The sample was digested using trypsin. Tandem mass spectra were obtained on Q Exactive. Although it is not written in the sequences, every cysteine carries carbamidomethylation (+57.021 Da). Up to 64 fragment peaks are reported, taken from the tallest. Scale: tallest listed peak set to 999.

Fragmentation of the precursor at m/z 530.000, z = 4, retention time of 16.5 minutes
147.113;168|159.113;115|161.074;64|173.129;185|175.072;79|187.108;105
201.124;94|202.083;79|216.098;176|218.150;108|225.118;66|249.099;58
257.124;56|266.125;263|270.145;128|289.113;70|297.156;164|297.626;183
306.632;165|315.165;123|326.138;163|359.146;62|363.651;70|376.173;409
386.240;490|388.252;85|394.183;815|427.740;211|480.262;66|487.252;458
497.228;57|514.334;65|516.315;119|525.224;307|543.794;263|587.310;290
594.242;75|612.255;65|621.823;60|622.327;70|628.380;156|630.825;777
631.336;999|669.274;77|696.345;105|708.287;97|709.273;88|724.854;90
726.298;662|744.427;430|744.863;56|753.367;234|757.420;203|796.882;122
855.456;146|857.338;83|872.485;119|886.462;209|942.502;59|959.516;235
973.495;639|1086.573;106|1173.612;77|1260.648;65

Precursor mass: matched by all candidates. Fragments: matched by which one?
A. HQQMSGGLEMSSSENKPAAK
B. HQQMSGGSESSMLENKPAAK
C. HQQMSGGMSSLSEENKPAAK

HQQMSGGMSSLSEENKPAAK, option C. Matching the b and y ions to the spectrum gives 18 for A, 18 for B and 28 for C.

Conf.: 0.99
Explained peaks: y(1) at 147.113 | y(2) at 218.150 | y(4) at 386.240 | y(5) at 514.334 | y(6) at 628.380 | y(7) at 757.420 | y(8) at 886.462 | y(9) at 973.495 | y(9) 2+ at 487.252 | y(10) at 1086.573 | y(10) 2+ at 543.794 | y(11) at 1173.612 | y(11) 2+ at 587.310 | y(12) at 1260.648 | y(12) 2+ at 630.825 | y(13) 2+ at 696.345 | y(14) 2+ at 724.854 | y(15) 2+ at 753.367 | y(16) 2+ at 796.882 | b(2) at 266.125 | b(3) at 394.183 | b(4) at 525.224 | b(5) at 612.255 | b(5) 2+ at 306.632 | b(6) at 669.274 | b(7) at 726.298 | b(7) 2+ at 363.651 | b(8) at 857.338 | y(2)-NH3 at 201.124 | y(12)-H2O 2+ at 621.823 | b(2)-NH3 at 249.099 | b(3)-H2O at 376.173 | b(5)-H2O at 594.242 | b(5)-H2O 2+ at 297.626 | b(6)-H2O 2+ at 326.138 | b(7)-H2O at 708.287 | b(7)-NH3 at 709.273 | a(4) at 497.228 | internal SS at 175.072 | internal SGG at 202.083 | internal QQ at 257.124 | y(12)-H2O 2+ 13C at 622.327 | y(12) 2+ 13C at 631.336